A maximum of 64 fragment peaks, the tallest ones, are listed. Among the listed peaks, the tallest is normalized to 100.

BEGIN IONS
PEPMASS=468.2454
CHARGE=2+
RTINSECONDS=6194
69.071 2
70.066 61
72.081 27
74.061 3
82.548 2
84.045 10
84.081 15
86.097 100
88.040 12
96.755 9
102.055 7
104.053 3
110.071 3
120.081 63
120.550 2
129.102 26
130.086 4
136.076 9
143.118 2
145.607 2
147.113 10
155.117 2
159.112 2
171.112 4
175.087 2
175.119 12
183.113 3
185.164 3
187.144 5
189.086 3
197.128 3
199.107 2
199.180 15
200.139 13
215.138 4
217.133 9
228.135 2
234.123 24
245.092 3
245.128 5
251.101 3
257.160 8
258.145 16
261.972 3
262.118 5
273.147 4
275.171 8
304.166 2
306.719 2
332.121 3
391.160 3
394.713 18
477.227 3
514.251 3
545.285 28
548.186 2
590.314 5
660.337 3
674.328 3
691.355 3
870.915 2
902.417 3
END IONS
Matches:
1. FPTLSDQK, probability 99%
Mods: none
Molecular formula: C42H66N10O14
Precursor mass error: +0.3 ppm
Explained intensity: 65%
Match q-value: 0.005
From protein: Peptidase M20 domain-containing protein 2 (TRIADDRAFT_19407, B3RLE5)
Residues: 309-316
Stretches of unproven order: S5-D6
Peak annotations:
y(1) 147.113
y(2) 275.171
y(4) 477.227
y(5) 590.314
y(6) 691.355
y(7)^2 394.713
b(2) 245.128
y(1)-18 129.102
y(1)-17 130.086
y(2)-18 257.160
y(2)-17 258.145
y(6)-17 674.328
a(2) 217.133
PT-28 internal 171.112
TL-28 internal 187.144
TL-18 internal 197.128
PT internal 199.107
TL internal 215.138
PTLSD internal 514.251
Imm-P 70.066
Imm-T 74.061
Imm-Q-17 84.045
Imm-K-17 84.081
Imm-L/I 86.097
Imm-D 88.040
Imm-F 120.081

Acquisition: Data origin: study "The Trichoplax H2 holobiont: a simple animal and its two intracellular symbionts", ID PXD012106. Biological source: Trichoplax sp. H2. Conditions of this sample: material: whole animals. Proteins were subjected to digestion with trypsin. Acquisition details: instrument Q Exactive, fragmentation HCD.